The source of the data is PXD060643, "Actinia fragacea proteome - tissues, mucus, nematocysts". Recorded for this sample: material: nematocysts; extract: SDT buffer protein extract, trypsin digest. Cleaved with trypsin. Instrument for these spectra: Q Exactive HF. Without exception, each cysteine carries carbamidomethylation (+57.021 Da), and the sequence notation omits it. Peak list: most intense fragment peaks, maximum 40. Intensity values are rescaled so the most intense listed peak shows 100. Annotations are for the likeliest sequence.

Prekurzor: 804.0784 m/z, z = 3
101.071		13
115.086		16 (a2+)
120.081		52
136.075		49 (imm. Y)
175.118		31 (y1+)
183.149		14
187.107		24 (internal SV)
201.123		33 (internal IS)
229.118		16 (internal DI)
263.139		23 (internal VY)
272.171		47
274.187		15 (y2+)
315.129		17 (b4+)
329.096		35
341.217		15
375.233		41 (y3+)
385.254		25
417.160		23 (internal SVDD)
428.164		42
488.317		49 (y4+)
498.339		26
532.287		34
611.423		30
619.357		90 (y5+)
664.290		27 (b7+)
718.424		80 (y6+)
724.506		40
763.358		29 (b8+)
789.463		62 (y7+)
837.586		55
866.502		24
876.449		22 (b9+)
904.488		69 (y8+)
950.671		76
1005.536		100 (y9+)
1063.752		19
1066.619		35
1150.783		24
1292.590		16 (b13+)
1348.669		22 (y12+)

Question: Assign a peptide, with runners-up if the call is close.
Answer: AAGDSVYVISVDDITDAVMITVR (confidence 99%)

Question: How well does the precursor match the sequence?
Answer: m/z calculated: 804.0772. Resulting error: +1.5 ppm.

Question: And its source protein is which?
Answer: Hemicentin-2-like (LOC116292694, A0A6P8HTE5, Actinia tenebrosa), residues 356 to 378 (shared; other genes: 1).

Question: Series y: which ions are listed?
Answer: y1, y2, y3, y4, y5, y6, y7, y8, y9 and y12.

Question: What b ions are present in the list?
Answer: b4, b7, b8, b9 and b13.